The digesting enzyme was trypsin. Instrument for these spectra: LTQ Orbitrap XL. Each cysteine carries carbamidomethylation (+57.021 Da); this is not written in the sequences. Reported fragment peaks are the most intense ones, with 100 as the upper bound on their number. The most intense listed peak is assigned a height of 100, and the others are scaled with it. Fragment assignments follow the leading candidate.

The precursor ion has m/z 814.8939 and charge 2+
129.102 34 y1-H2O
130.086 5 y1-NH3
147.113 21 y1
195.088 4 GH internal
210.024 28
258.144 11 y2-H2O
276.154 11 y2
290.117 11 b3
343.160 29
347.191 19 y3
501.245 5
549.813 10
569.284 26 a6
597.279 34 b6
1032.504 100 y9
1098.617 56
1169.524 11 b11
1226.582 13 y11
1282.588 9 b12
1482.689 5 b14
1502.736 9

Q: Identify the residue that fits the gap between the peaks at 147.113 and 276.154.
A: For a gap of 129.041, the match is glutamate (E), with residue mass 129.043.

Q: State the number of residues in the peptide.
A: It contains 15 residues.

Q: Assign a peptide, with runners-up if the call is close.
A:
#1 MASIGHPNETMLAEK (confidence 99%)

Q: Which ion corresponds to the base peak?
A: m/z 1032.504 is identified as y9, representing the last 9 residues (PNETMLAEK), charge 1+.

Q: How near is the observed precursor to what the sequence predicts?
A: Referenced to the computed m/z of 814.8922, the error is +2.1 ppm.